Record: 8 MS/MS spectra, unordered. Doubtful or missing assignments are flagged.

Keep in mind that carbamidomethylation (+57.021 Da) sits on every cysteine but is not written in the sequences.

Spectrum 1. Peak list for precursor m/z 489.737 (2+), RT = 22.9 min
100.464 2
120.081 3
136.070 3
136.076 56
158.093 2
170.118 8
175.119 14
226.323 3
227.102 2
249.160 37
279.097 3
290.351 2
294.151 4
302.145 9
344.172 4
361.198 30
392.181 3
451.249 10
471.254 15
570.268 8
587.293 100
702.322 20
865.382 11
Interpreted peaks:
175.12 y1
587.29 y5
294.15 y5++
702.32 y6
865.38 y7
392.18 b3
158.09 y1-NH3
570.27 y5-NH3
249.16 a2
279.10 int YD
136.08 imm. Y
Proposed peptide: IYDPNNSR, highly likely
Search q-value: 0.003

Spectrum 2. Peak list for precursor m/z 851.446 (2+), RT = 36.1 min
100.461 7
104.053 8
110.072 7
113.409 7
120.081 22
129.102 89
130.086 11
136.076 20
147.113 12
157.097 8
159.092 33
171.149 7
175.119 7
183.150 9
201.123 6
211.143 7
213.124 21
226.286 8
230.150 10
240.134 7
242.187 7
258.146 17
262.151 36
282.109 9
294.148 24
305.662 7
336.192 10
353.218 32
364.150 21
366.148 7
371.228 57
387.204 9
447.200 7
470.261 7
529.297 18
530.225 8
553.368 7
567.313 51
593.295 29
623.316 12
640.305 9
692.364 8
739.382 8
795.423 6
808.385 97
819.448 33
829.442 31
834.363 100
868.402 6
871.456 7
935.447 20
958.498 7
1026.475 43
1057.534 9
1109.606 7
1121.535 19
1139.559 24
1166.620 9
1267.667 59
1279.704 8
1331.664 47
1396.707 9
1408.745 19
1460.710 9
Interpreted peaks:
147.11 y1
294.15 y2
593.30 y5
692.36 y6
935.45 y8
1121.54 y9
1331.66 y11
1460.71 y12
242.19 b2
371.23 b3
1109.61 b9
1166.62 b10
1279.70 b11
1408.75 b12
129.10 y1-H2O
130.09 y1-NH3
230.15 y2-CH4SO
529.30 y5-CH4SO
871.46 y8-CH4SO
1057.53 y9-CH4SO
1267.67 y11-CH4SO
1396.71 y12-CH4SO
353.22 b3-H2O
819.45 prec-CH4SO++
640.31 int PIWNE
739.38 int PIWNEV
104.05 imm. M
159.09 imm. W
Proposed peptide: KLEPIWNEVGLEM[Oxidation]K, almost certain
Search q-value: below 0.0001

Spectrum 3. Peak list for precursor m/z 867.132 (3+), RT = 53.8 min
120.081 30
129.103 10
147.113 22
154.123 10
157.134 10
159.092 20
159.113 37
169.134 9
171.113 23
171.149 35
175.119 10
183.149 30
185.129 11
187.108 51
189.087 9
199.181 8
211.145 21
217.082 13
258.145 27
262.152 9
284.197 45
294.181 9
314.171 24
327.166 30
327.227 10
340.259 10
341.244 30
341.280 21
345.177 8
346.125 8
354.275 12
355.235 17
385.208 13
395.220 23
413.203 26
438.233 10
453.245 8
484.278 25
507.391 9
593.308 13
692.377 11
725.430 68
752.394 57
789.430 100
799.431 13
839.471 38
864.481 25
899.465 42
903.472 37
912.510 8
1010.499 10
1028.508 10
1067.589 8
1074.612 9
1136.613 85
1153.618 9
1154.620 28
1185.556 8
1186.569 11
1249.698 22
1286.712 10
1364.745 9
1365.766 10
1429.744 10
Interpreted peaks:
175.12 y1
262.15 y2
593.31 y5
692.38 y6
789.43 y7
395.22 y7++
903.47 y8
187.11 b2
258.15 b3
345.18 b4
799.43 b9
912.51 b10
725.43 y7-CH4SO
839.47 y8-CH4SO
1067.59 y10-CH4SO
1154.62 y11-CH4SO
327.17 b4-H2O
1153.62 b13-H2O
1364.75 b15-NH3
159.11 a2
385.21 int SPIS
413.20 int PISD
Proposed peptide: SVASIGGNIITASPISDLNPVLM[Oxidation]ASR, highly likely
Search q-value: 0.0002

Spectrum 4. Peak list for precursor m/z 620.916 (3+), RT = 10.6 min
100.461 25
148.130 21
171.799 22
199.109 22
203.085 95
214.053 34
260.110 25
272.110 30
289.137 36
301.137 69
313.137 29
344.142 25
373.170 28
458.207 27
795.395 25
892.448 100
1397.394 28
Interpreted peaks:
795.40 y7
892.45 y8
Proposed peptide: M[Oxidation]M[Oxidation]PECQCPPHMTGPR, about even

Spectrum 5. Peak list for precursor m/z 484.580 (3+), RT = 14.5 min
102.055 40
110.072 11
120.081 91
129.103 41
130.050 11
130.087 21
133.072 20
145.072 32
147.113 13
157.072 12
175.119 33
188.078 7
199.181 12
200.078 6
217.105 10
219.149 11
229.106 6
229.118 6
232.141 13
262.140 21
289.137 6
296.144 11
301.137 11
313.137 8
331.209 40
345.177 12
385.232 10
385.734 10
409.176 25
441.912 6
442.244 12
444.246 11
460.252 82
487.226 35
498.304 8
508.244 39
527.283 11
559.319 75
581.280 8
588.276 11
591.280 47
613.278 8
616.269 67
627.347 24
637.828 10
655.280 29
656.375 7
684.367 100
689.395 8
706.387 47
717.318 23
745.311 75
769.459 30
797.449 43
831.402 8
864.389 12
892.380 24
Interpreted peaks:
147.11 y1
262.14 y2
409.18 y3
508.24 y4
655.28 y5
613.28 y10++
498.30 b4
627.35 b5
684.37 b6
797.45 b7
129.10 y1-H2O
130.09 y1-NH3
345.18 y3-CH4SO
444.25 y4-CH4SO
591.28 y5-CH4SO
581.28 y10-CH4SO++
199.18 a2
656.38 a6
769.46 a7
102.06 imm. E
Proposed peptide: LIRDEGLM[Oxidation]VM[Oxidation]DK, almost certain
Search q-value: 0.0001

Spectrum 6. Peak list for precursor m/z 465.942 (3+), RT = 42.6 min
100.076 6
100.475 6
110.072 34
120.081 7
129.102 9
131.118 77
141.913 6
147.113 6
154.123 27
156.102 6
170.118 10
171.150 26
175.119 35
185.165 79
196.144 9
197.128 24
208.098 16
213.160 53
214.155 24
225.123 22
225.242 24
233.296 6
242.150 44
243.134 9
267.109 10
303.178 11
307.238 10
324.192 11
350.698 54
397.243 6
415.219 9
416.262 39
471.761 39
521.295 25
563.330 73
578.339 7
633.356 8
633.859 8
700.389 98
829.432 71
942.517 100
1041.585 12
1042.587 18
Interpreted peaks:
175.12 y1
303.18 y2
416.26 y3
563.33 y4
700.39 y5
350.70 y5++
829.43 y6
415.22 y6++
942.52 y7
471.76 y7++
1041.59 y8
521.30 y8++
242.15 b2
633.36 y10-NH3++
225.12 b2-NH3
214.16 a2
185.17 int LV-CO
213.16 int LV
243.13 int LE
267.11 int EH
110.07 imm. H
120.08 imm. F
633.86 y10-NH3++ 13C
Proposed peptide: LQLVLEHFLQR, almost certain
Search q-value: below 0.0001

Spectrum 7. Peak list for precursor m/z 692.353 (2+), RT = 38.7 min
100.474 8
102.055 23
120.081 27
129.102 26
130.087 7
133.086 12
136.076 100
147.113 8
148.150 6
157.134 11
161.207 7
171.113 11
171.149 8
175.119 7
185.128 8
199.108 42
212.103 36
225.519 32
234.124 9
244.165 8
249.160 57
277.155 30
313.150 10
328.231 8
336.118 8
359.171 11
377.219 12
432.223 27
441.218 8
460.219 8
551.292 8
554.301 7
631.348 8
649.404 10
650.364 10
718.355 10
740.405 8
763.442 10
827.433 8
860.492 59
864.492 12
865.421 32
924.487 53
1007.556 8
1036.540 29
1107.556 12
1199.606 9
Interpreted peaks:
147.11 y1
441.22 y3
554.30 y4
740.41 y6
827.43 y7
924.49 y8
199.11 b2
313.15 b3
460.22 b4
129.10 y1-H2O
130.09 y1-NH3
377.22 y3-CH4SO
860.49 y8-CH4SO
1007.56 y9-CH4SO
171.11 a2
432.22 a4
359.17 int PNF
631.35 int PSSVLF
120.08 imm. F
Proposed peptide: TPNFPSSVLFM[Oxidation]K, almost certain
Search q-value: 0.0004

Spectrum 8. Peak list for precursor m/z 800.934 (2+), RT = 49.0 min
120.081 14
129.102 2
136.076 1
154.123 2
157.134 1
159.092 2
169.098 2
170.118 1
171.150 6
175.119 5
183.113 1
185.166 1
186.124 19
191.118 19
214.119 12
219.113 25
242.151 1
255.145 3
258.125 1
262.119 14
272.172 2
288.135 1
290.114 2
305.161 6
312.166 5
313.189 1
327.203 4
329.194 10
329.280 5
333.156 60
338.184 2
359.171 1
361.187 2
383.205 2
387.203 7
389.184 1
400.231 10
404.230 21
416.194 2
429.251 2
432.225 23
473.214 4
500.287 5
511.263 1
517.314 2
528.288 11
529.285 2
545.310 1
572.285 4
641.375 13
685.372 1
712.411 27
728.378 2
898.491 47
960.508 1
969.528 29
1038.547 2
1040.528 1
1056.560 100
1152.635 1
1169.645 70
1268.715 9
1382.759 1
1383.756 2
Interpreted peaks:
175.12 y1
272.17 y2
329.19 y3
400.23 y4
528.29 y5
641.38 y6
712.41 y7
898.49 y8
969.53 y9
1056.56 y10
1169.65 y11
1268.72 y12
1382.76 y13
219.11 b2
333.16 b3
432.23 b4
545.31 b5
255.15 y2-NH3
312.17 y3-NH3
383.21 y4-NH3
511.26 y5-NH3
1038.55 y10-H2O
685.37 b7-H2O
191.12 a2
305.16 a3
404.23 a4
517.31 a5
186.12 int NV-CO
214.12 int NV
242.15 int LQ
258.13 int AW
262.12 int FN
313.19 int ALQ
327.20 int NVI
361.19 int FNV
416.19 int SAWA
120.08 imm. F
159.09 imm. W
1383.76 y13 13C
Proposed peptide: AFNVISAWALQAGPR, almost certain
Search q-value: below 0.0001

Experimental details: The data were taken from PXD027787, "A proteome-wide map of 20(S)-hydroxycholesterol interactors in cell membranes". The sample was taken from Mus musculus. Sample details: strain: NIH3T3; material: cell lysate; extract: biotinylated 20(S)-hydroxycholesterol probe pulldown. The digest was prepared with trypsin. Ion dissociation was performed by HCD.